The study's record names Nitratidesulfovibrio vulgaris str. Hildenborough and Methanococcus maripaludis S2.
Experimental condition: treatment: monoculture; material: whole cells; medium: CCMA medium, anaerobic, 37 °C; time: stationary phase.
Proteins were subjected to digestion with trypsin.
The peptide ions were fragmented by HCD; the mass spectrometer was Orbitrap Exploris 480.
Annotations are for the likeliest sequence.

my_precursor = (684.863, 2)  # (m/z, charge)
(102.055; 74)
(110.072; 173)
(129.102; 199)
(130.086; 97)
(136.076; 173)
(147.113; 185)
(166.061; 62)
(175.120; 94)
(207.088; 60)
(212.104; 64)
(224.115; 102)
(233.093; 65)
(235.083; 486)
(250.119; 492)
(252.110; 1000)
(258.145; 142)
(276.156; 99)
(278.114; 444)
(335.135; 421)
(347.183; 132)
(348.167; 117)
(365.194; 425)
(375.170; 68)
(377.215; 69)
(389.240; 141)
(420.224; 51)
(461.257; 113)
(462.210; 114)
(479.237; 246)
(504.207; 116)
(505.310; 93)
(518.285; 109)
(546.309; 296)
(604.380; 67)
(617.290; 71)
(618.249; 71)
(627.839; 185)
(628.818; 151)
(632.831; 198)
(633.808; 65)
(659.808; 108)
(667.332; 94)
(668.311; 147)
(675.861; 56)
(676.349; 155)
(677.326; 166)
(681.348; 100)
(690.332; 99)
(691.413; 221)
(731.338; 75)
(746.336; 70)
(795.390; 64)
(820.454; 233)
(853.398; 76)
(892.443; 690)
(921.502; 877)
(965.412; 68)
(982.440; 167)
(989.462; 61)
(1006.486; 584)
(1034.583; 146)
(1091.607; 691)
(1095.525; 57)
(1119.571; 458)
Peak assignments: 175.120 [y1], 377.215 [y3], 505.310 [y4], 604.380 [y5], 691.413 [y6], 820.454 [y7], 921.502 [y8], 461.257 [y8++], 1034.583 [y9], 1091.607 [y10], 546.309 [y10++], 627.839 [y11++], 278.114 [b2], 335.135 [b3], 250.119 [a2], 675.861 [parent-H2O++], 676.349 [parent-NH3++], 102.055 [imm E], 136.076 [imm Y]
Candidate: NYGITESVKTTR
Est. probability: 0.99
Explained intensity: 38%
Bonds covered: 10 of 11
Protein match: Uncharacterized protein (MMP1498, Q6LX54)
Species: Methanococcus maripaludis
Probable second peptide in the scan: NHLNPNYELEK (2+), giving 147.113 [y1], 252.110 [b2], 276.156 [y2], 365.194 [b3], 389.240 [y3], 479.237 [b4], 518.285 [y4], 681.348 [y5], 690.332 [b6], 795.390 [y6], 853.398 [b7], 892.443 [y7], 982.440 [b8], 1006.486 [y8], 1095.525 [b9], 1119.571 [y9]